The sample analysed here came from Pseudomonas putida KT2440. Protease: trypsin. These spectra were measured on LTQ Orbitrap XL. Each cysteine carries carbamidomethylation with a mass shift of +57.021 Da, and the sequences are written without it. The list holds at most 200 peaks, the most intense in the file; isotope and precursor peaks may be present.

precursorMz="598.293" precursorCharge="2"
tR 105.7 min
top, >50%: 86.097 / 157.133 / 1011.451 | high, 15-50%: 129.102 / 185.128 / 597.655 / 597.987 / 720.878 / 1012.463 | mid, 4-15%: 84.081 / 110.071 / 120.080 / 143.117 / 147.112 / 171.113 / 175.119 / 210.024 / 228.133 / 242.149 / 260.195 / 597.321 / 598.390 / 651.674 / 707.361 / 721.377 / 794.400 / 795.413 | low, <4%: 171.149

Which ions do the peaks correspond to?
imm. K-NH3 84.08 | imm. L/I 86.10 | imm. F 120.08 | y1-H2O 129.10 | IG-CO internal 143.12 | y1 147.11 | a2 157.13 | IG internal 171.11 | b2 185.13 | b3 242.15 | y2 260.20 | y7 794.40 | y9 1011.45 | y9 13C 1012.46

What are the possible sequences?
AIGCSGFQDLK, 99%